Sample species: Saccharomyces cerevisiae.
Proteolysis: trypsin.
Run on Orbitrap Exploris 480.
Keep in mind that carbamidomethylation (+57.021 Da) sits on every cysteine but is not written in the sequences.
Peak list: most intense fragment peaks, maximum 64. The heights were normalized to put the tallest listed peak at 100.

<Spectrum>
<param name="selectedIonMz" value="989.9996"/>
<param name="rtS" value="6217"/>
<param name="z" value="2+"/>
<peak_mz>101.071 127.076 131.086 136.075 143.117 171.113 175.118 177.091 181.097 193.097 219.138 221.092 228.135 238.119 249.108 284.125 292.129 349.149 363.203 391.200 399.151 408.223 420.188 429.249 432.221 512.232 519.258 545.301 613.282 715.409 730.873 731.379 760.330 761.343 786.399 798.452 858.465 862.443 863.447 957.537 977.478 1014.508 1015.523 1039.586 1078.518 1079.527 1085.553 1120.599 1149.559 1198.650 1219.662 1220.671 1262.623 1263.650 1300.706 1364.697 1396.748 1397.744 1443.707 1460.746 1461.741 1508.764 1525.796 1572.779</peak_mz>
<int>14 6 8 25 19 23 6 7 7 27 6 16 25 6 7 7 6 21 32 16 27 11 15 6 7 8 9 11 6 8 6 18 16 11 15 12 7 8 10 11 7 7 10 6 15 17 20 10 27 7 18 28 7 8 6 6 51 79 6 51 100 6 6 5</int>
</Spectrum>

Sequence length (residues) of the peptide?
18 residues.

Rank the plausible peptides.
AVGYQPTLATDM[Oxidation]GLLQER
Chance of being right: 0.99

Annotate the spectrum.
m/z 1397.744: y13-CH4SO M+1
m/z 1460.746: y13
m/z 1396.748: y13-CH4SO
m/z 363.203: a4
m/z 1149.559: y10
m/z 136.075: imm(Y)
m/z 228.135: b3
m/z 171.113: b2
m/z 349.149: internal GYQ
m/z 1085.553: y10-CH4SO
m/z 143.117: a2
m/z 1079.527: y9 M+1
m/z 391.200: b4
m/z 1078.518: y9
m/z 786.399: y14-NH3 2+
m/z 101.071: imm(Q)
m/z 798.452: y7-CH4SO
m/z 545.301: y4
m/z 519.258: b5
m/z 715.409: y6
m/z 862.443: y7
m/z 1262.623: y11
m/z 977.478: y8
m/z 1198.650: y11-CH4SO
m/z 432.221: y3
m/z 730.873: y13 2+
m/z 1443.707: y13-NH3
m/z 175.118: y1

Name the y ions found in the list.
y1, y3, y4, y6, y7, y8, y9, y10, y11 and y13.

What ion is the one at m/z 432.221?
m/z 432.221: y3, the last 3 residues (QER), charge 1+.

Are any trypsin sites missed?
No.

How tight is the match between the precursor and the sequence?
Error +0.8 ppm vs. calculated m/z 989.9988.